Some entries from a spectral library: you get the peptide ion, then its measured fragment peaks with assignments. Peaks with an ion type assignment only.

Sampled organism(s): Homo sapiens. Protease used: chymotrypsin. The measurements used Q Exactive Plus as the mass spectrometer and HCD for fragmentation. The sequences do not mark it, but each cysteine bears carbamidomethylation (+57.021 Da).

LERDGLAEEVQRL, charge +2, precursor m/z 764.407
101.071/5 [imm Q]
102.055/5 [imm E]
132.102/4 [y1]
215.138/6 [a2]
228.135/3 [internal-VQ]
243.134/4 [b2]
271.177/4 [y2-NH3]
382.209/3 [b3-NH3]
399.234/7 [b3]
416.263/2 [y3]
514.262/17 [b4]
515.329/10 [y4]
634.832/4 [y11-NH3++]
643.345/21 [y11++]
644.376/7 [y5]
690.344/3 [b12-NH3++]
698.864/14 [b12++]
707.866/100 [y12++]
755.410/11 [b7]
755.899/13 [prec-NH3++]
773.410/4 [y6]
844.444/8 [y7]
884.449/8 [b8]
1013.486/10 [b9]
1014.553/17 [y9]
1111.567/3 [y10-H2O]
1112.553/9 [b10]
1129.585/7 [y10]
1240.607/4 [b11]
1268.644/3 [y11-NH3]
Match confidence: firm, 99%

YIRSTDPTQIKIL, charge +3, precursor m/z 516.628
101.071/13 [imm Q]
132.102/29 [y1]
136.075/41 [imm Y]
245.185/10 [y2]
249.159/16 [a2]
368.683/12 [b6++]
373.279/12 [y3]
406.765/11 [y7++]
467.736/8 [b8++]
486.365/9 [y4]
510.627/18 [prec-H2O+++]
522.757/12 [b9-H2O++]
597.397/10 [y5-NH3]
614.421/9 [y5]
621.337/11 [b5]
736.361/100 [b6]
Match confidence: good, 90%

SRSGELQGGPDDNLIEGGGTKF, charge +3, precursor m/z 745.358
101.071/20 [imm Q]
102.055/15 [imm E]
120.081/22 [imm F]
166.086/25 [y1]
213.087/15 [internal-PD]
230.149/11 [internal-TK]
243.134/12 [internal-EL]
294.181/12 [y2]
328.114/20 [internal-PDD]
379.693/11 [b7++]
408.201/11 [b8++]
442.155/19 [internal-PDDN]
509.269/12 [y5]
517.236/47 [b5]
566.293/62 [y6]
630.323/40 [b6]
648.779/15 [b13-NH3++]
657.284/27 [b13++]
677.322/24 [y7-H2O]
681.830/22 [y13++]
695.335/100 [y7]
704.819/14 [b14-H2O++]
713.829/40 [b14++]
714.335/41 [b14++ iso1]
730.387/10 [a7]
739.681/15 [prec-NH3+++]
758.376/72 [b7]
808.420/88 [y8]
815.400/26 [b8]
872.423/64 [b9]
921.493/21 [y9]
1035.537/14 [y10]
1084.501/11 [b11]
1362.639/18 [y13]
Match confidence: firm, 99%

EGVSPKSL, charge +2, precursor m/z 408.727
102.055/25 [a1]
132.102/36 [y1]
169.061/27 [b2-H2O]
187.071/23 [b2]
201.123/13 [y2-H2O]
219.134/9 [y2]
222.645/6 [y4++]
244.129/7 [internal-GVS]
266.160/19 [y5++]
268.128/28 [b3-H2O]
286.138/6 [b3]
295.176/9 [internal-SPK-H2O]
313.186/37 [internal-SPK]
347.228/33 [y3]
355.160/29 [b4-H2O]
400.219/18 [internal-SPKS]
426.270/12 [y4-H2O]
444.280/100 [y4]
531.312/63 [y5]
667.340/9 [b7-H2O]
Match confidence: firm, 99%

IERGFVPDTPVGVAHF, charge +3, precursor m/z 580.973
102.055/6 [imm E]
110.071/40 [imm H]
120.081/34 [imm F]
166.086/17 [y1]
169.133/28 [internal-VP-CO]
171.112/8 [internal-VA]
185.092/8 [internal-PD-CO]
191.117/6 [b3-H2O++]
197.128/25 [internal-VP]
209.103/12 [internal-AH]
213.086/40 [internal-PD]
215.139/26 [a2]
217.081/7 [internal-DT]
296.123/7 [internal-PDT-H2O]
303.145/42 [y2]
314.134/23 [internal-PDT]
363.700/48 [y7++]
365.190/12 [internal-GVAH]
374.182/22 [y3]
405.217/9 [y8-H2O++]
424.253/8 [internal-PVGVA]
508.263/8 [b9++]
530.271/55 [y5]
561.313/16 [internal-PVGVAH]
575.325/8 [a5]
603.326/28 [b5]
629.339/28 [y6]
674.399/50 [a6]
702.392/100 [b6]
726.392/54 [y7]
827.435/11 [y8]
914.472/53 [b8]
942.459/6 [y9]
997.507/14 [b9-H2O]
1015.515/28 [b9]
Match confidence: firm, 99%

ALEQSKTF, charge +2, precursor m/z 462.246
101.071/3 [imm Q]
102.055/7 [imm E]
120.081/24 [imm F]
157.133/100 [a2]
166.086/22 [y1]
185.128/36 [b2]
215.138/6 [internal-LE-CO]
216.134/29 [internal-SK]
240.097/10 [internal-EQ-H2O]
243.132/5 [internal-LE]
258.107/6 [internal-EQ]
267.133/11 [y2]
314.170/4 [b3]
395.227/8 [y3]
464.251/3 [y4-H2O]
473.235/3 [internal-EQSK]
482.261/16 [y4]
592.310/7 [y5-H2O]
593.293/10 [y5-NH3]
610.319/10 [y5]
721.344/12 [y6-H2O]
739.360/19 [y6]
Match confidence: firm, 99%